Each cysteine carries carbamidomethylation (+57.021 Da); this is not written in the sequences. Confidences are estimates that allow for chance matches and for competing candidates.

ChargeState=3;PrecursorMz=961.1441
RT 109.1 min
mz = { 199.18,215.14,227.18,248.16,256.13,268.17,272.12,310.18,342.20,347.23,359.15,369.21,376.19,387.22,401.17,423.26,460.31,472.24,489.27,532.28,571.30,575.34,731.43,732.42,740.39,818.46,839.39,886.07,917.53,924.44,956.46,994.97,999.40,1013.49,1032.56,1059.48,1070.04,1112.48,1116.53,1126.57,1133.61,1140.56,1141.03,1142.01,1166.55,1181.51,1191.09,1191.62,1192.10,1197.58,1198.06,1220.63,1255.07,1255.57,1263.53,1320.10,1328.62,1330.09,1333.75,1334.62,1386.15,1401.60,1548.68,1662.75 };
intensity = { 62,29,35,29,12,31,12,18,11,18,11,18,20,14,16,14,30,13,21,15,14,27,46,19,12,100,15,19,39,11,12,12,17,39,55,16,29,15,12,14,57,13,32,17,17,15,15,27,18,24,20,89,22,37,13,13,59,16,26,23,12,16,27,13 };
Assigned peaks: [(248.16, "y2 +TK"), (347.23, "y3 +V"), (460.31, "y4 +L"), (575.34, "y5 +D"), (731.43, "y7 +GV"), (818.46, "y8 +S"), (917.53, "y9 +V"), (1032.56, "y10 +D"), (1133.61, "y11 +T"), (1220.63, "y12 +S"), (1166.55, "y22(2+)"), (215.14, "b2 +LT"), (387.22, "b4 +AT"), (1548.68, "b14"), (268.17, "b3-H2O"), (369.21, "b4-H2O"), (532.28, "b5-H2O"), (272.12, "internal GVD"), (359.15, "internal DDK")]
Candidate: LTATYTGDDKDYGFLSTDVSGVDLVTK
Estimated confidence: fairly confident
Other possibilities: none found
Formula: C127H197N29O47
Bond coverage: 14 of 26
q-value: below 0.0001
Neutral mass: 2880.410 Da
Residues whose order the peaks leave open: L1-T2, A3-T4, T6-F14, G21-V22, T26-K27

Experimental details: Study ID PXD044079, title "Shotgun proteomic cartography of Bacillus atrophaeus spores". The specimen is from Bacillus atrophaeus ATCC 9372. The sample: strain: ATCC 9372; material: spores; extract: SDS-PAGE single band, trypsin digest. Digestion protease: trypsin. MS/MS acquired on Q Exactive HF.